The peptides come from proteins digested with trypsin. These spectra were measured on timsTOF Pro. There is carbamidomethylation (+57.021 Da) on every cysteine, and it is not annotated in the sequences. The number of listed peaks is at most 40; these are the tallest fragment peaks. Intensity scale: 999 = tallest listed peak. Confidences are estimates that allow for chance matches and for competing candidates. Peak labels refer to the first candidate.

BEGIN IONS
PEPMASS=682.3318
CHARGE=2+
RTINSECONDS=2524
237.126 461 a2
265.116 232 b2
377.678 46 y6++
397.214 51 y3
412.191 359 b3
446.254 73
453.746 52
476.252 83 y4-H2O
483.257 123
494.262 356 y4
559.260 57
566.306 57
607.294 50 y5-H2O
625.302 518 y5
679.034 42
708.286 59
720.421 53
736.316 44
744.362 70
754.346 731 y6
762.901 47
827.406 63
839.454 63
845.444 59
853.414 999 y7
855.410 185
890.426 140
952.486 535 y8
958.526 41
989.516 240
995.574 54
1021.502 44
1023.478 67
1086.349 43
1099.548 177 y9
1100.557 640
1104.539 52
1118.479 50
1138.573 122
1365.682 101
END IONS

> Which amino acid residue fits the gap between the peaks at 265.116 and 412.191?
That is a gap of 147.075, so it matches phenylalanine (F) (residue mass 147.068).

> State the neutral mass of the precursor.
1362.649 Da, calculated as (m/z − 1.00728) × 2.

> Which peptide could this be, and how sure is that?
{"TYFVVEMPSYK": 0.99}

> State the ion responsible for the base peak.
The peak at m/z 853.414 belongs to y7, i.e. the last 7 residues (VEMPSYK), charge 1+.

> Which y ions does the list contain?
y3, y4, y5, y6, y7, y8 and y9.

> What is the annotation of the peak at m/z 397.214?
Peak m/z 397.214 -> y3: the last 3 residues (SYK), charge 1+.